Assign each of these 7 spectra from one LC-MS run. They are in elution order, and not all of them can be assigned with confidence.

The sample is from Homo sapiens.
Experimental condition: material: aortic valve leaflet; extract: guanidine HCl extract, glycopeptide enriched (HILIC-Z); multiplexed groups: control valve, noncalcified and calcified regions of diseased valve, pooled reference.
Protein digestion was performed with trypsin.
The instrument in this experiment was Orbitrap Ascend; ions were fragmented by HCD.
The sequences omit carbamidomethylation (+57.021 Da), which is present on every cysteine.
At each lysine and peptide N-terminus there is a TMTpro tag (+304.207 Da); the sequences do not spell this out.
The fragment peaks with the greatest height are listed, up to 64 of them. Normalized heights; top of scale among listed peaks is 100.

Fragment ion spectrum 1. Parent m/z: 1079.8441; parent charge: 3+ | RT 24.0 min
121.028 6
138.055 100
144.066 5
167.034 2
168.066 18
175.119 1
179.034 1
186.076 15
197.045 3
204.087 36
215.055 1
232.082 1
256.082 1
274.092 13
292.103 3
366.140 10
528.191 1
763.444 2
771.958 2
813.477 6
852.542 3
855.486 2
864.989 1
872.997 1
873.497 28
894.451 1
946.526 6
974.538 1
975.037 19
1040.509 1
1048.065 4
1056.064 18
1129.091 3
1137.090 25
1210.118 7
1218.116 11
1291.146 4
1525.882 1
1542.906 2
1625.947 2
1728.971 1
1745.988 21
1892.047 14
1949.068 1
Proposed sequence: KDN(HexNAc3Hex4Fuc1NeuAc1)TTVTR
Confidence in the match: probable, 90%
Close rivals: n/a
What each peak is:
* 138.055 = oxonium HexNAc fragment
* 204.087 = oxonium HexNAc
* 873.497 = Y1(2+)
* 1137.090 = Y4(2+)
* 1745.988 = Y1
* 975.037 = Y2(2+)
* 1056.064 = Y3(2+)
* 168.066 = oxonium HexNAc-2H2O
* 186.076 = oxonium HexNAc-H2O
* 1892.047 = Y1+Fuc
* 274.092 = oxonium NeuAc-H2O
* 1218.116 = Y5(2+)
* 366.140 = oxonium HexHexNAc
* 946.526 = Y1+Fuc(2+)
* 144.066 = oxonium HexNAc fragment
* 1048.065 = Y2+Fuc(2+)
* 852.542 = b(2)
* 292.103 = oxonium NeuAc
* 1542.906 = Y0
* 771.958 = Y0(2+)
* 1949.068 = Y2
* 175.119 = y(1)
* 528.191 = oxonium Hex2HexNAc

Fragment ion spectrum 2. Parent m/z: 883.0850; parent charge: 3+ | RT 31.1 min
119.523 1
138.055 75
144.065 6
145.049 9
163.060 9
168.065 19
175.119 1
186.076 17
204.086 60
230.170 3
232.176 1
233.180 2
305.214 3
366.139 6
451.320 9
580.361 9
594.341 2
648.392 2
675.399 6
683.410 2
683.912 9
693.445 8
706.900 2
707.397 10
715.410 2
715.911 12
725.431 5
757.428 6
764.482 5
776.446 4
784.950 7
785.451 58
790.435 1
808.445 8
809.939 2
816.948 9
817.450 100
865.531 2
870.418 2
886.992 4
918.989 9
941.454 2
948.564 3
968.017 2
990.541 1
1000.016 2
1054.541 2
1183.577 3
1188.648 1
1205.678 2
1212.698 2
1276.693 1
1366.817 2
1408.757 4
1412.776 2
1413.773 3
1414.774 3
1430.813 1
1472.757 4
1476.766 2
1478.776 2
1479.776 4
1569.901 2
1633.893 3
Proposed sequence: N(HexNAc2Hex5)M(ox)TALEK
Confidence in the match: probable, 90%
Close rivals: n/a
What each peak is:
* 817.450 = Y1(2+)
* 138.055 = oxonium HexNAc fragment
* 204.086 = oxonium HexNAc
* 168.065 = oxonium HexNAc-2H2O
* 186.076 = oxonium HexNAc-H2O
* 715.911 = Y0(2+)
* 918.989 = Y2(2+)
* 451.320 = y(1)
* 580.361 = y(2)
* 693.445 = y(3)
* 366.139 = oxonium HexHexNAc
* 144.065 = oxonium HexNAc fragment
* 764.482 = y(4)
* 948.564 = y(6)-CH4SO
* 1633.893 = Y1
* 305.214 = tag ion
* 865.531 = y(5)
* 1000.016 = Y3(2+)
* 1430.813 = Y0

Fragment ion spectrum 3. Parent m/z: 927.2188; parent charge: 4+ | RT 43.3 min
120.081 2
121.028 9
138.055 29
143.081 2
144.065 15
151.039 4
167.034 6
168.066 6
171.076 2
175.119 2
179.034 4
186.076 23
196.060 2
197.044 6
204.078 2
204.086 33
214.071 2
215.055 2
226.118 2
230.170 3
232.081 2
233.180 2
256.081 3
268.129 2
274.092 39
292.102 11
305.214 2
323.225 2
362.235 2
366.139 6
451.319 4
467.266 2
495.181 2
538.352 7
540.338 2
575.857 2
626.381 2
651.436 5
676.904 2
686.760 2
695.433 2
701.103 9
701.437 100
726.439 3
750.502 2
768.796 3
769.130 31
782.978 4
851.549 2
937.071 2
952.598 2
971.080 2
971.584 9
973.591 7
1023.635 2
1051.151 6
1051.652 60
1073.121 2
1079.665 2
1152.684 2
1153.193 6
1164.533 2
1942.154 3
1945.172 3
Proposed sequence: GEGKVATTVISK with O-linked sugar of composition HexNAc2Hex2NeuAc3 (+1603.551 Da) (unlocalised)
Confidence in the match: probable, 90%
Close rivals: n/a
What each peak is:
* 701.437 = Y0(3+)
* 1051.652 = Y0(2+)
* 274.092 = oxonium NeuAc-H2O
* 204.086 = oxonium HexNAc
* 769.130 = Y1(3+)
* 138.055 = oxonium HexNAc fragment
* 186.076 = oxonium HexNAc-H2O
* 144.065 = oxonium HexNAc fragment
* 292.102 = oxonium NeuAc
* 538.352 = y(2)
* 168.066 = oxonium HexNAc-2H2O
* 1153.193 = Y1(2+)
* 366.139 = oxonium HexHexNAc
* 651.436 = y(3)
* 451.319 = y(1)
* 782.978 = b(10)(2+)
* 726.439 = b(9)(2+)
* 676.904 = b(8)(2+)
* 305.214 = tag ion
* 575.857 = b(6)(2+)
* 750.502 = y(4)
* 952.598 = y(6)
* 851.549 = y(5)
* 540.338 = b(5)(2+)
* 626.381 = b(7)(2+)
* 362.235 = b(1)
* 1079.665 = b(5)
* 1023.635 = y(7)

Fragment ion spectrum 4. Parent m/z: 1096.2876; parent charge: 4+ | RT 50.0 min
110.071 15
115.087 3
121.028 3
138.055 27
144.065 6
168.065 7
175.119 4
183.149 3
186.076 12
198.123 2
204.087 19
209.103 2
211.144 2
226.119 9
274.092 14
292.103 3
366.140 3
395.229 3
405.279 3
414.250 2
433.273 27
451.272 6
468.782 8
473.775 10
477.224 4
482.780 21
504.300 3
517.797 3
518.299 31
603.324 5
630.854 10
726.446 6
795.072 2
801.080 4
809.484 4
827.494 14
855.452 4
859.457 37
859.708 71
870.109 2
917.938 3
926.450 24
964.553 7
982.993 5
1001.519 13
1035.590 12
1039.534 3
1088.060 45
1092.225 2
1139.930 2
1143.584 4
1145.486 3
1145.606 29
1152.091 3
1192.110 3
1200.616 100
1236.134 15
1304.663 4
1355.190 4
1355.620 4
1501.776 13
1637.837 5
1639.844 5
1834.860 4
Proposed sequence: QPPVTHAPQPLLPGSVRPLPCGPQEAACR with O-linked sugar of composition HexNAc1Hex1NeuAc2 (+947.323 Da); the site is not settled
Confidence in the match: probable, 90%
Close rivals: n/a
What each peak is:
* 1200.616 = y(22)(2+)
* 859.708 = Y0(4+) isotope
* 1088.060 = y(20)(2+)
* 859.457 = Y0(4+)
* 518.299 = b(7)(2+)
* 1145.606 = Y0(3+)
* 138.055 = oxonium HexNAc fragment
* 433.273 = b(1)
* 926.450 = y(17)(2+)
* 482.780 = b(6)(2+)
* 204.087 = oxonium HexNAc
* 110.071 = imm H
* 1236.134 = y(23)(2+)
* 274.092 = oxonium NeuAc-H2O
* 827.494 = b(5)
* 1001.519 = y(28)(3+)
* 1501.776 = y(28)(2+)
* 186.076 = oxonium HexNAc-H2O
* 1035.590 = b(7)
* 473.775 = b(6)-H2O(2+)
* 630.854 = b(9)(2+)
* 226.119 = internal-PQ
* 964.553 = b(6)
* 168.065 = oxonium HexNAc-2H2O
* 726.446 = b(4)
* 144.065 = oxonium HexNAc fragment
* 603.324 = internal-PPVTHA
* 982.993 = y(18)(2+)
* 809.484 = b(5)-H2O
* 477.224 = y(4)
* 175.119 = y(1)
* 1355.190 = y(25)(2+)
* 1355.620 = y(12)
* 1304.663 = y(24)(2+)
* 1834.860 = y(17)-NH3
* 1143.584 = y(21)-NH3(2+)
* 292.103 = oxonium NeuAc
* 1152.091 = y(21)(2+)
* 1039.534 = y(19)(2+)
* 1145.486 = y(10)
* 366.140 = oxonium HexHexNAc
* 183.149 = internal-PL-CO
* 1192.110 = y(22)-NH3(2+)
* 405.279 = a(1)
* 395.229 = internal-PPVT
* 917.938 = y(17)-NH3(2+)
* 870.109 = y(24)(3+)
* 198.123 = internal-PQ-CO
* 211.144 = internal-PL
* 209.103 = internal-HA

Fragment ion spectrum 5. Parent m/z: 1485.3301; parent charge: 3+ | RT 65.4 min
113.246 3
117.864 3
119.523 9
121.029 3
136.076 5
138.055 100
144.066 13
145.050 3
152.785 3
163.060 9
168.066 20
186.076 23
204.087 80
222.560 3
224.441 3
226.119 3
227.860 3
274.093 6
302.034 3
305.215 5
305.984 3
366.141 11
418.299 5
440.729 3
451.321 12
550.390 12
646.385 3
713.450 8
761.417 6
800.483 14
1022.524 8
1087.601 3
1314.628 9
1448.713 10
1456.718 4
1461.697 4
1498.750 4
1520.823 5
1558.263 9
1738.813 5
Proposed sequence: INNDFNYEFYN(HexNAc2Hex7)STWSYVK at M+1
Confidence in the match: probable, 90%
Close rivals: n/a
What each peak is:
* 138.055 = oxonium HexNAc fragment
* 204.087 = oxonium HexNAc
* 186.076 = oxonium HexNAc-H2O
* 168.066 = oxonium HexNAc-2H2O
* 800.483 = y(4)
* 144.066 = oxonium HexNAc fragment
* 451.321 = y(1)
* 550.390 = y(2)
* 366.141 = oxonium HexHexNAc
* 1558.263 = Y1(2+)
* 1314.628 = b(8)
* 713.450 = y(3)
* 1022.524 = b(6)
* 761.417 = b(4)
* 1738.813 = b(11)
* 305.215 = tag ion
* 418.299 = b(1)
* 136.076 = imm Y
* 1456.718 = Y0(2+)
* 1461.697 = b(9)
* 646.385 = b(3)
* 1087.601 = y(6)

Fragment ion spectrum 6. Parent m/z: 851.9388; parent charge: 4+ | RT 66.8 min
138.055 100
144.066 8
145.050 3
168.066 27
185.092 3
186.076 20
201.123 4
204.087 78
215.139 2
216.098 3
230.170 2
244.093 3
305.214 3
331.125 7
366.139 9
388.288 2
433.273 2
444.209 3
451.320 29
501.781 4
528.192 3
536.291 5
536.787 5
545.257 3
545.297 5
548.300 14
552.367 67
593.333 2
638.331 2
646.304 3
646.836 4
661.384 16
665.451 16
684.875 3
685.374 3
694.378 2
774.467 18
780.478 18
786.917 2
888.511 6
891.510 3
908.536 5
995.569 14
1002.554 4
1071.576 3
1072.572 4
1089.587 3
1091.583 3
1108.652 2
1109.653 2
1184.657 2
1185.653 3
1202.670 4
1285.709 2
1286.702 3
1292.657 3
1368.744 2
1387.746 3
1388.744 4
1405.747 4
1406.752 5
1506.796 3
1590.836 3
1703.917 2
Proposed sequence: none found

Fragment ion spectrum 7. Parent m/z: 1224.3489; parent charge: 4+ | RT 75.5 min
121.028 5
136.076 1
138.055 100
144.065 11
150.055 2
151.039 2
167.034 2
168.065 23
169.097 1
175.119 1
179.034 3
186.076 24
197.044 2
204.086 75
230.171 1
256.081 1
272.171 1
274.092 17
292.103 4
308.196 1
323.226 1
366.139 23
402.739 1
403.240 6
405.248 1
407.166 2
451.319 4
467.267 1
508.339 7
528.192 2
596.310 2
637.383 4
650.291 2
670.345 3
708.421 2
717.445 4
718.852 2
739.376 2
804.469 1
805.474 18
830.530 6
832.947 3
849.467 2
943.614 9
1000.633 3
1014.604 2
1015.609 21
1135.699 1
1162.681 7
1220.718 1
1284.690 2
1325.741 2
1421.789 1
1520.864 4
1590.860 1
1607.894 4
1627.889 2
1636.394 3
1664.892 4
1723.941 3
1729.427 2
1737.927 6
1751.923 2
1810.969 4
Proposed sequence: LEGLLLGYGSNVSPNQYFPLPAEGK plus an N-glycan near 1623 Da; its composition is open
Confidence in the match: probable, 90%
Close rivals: n/a
What each peak is:
* 138.055 = oxonium HexNAc fragment
* 204.086 = oxonium HexNAc
* 186.076 = oxonium HexNAc-H2O
* 366.139 = oxonium HexHexNAc
* 168.065 = oxonium HexNAc-2H2O
* 1015.609 = y(7)
* 805.474 = y(5)
* 144.065 = oxonium HexNAc fragment
* 943.614 = b(6)
* 508.339 = y(2)
* 1162.681 = y(8)
* 403.240 = y(5)(2+)
* 1737.927 = Y1(2+)
* 830.530 = b(5)
* 1607.894 = b(13)
* 1520.864 = b(12)
* 717.445 = b(4)
* 637.383 = y(3)
* 451.319 = y(1)
* 1664.892 = y(12)
* 1636.394 = Y0(2+)
* 832.947 = y(12)(2+)
* 1000.633 = b(7)
* 1751.923 = y(13)
* 528.192 = oxonium Hex2HexNAc
* 1325.741 = y(9)
* 708.421 = y(4)
* 650.291 = internal-PNQYF
* 169.097 = internal-PA
* 1421.789 = b(11)
* 1590.860 = b(13)-NH3
* 1220.718 = b(9)
* 308.196 = internal-PLP
* 136.076 = imm Y